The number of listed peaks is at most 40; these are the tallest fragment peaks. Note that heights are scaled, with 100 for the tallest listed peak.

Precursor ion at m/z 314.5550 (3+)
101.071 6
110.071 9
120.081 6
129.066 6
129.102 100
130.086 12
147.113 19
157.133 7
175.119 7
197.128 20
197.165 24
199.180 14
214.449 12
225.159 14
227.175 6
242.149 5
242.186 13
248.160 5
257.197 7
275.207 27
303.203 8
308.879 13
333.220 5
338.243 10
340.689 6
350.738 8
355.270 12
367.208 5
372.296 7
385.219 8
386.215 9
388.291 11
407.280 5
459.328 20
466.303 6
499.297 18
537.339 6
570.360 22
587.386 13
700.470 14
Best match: KILQAIKK
Estimated probability: 99%
Mods: none
Intensity explained: 69%
Backbone bonds with an ion: 7 of 7
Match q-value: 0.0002
Measured neutral mass: 940.643 Da
Order not shown by the fragments: none
Annotation: imm. Q 101.07, y1-18 129.10, y1-17 130.09, y1 147.11, int IL-28 199.18, b2-17 225.16, int IL 227.18, int LQ 242.15, b2 242.19, y2-18 257.20, y2 275.21, p-17^3 308.88, b3-17 338.24, y6^2 350.74, b3 355.27, y3 388.29, y7^2 407.28, y4 459.33, b4-17 466.30, b5-17 537.34, y5-17 570.36, y5 587.39, y6 700.47

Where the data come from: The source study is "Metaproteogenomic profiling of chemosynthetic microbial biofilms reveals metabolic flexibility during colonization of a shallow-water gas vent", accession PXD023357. Sample conditions: organism: microbial mat metagenome (Epsilon- and Gammaproteobacteria); material: filamentous microbial biofilm; setting: shallow-water marine gas vent, about 3 m depth; extract: total protein, Laemmli buffer and urea, in-gel trypsin digest; method: label-free nanoLC-MS/MS, C18, Q Exactive HF, data-dependent acquisition. Proteins were digested with trypsin.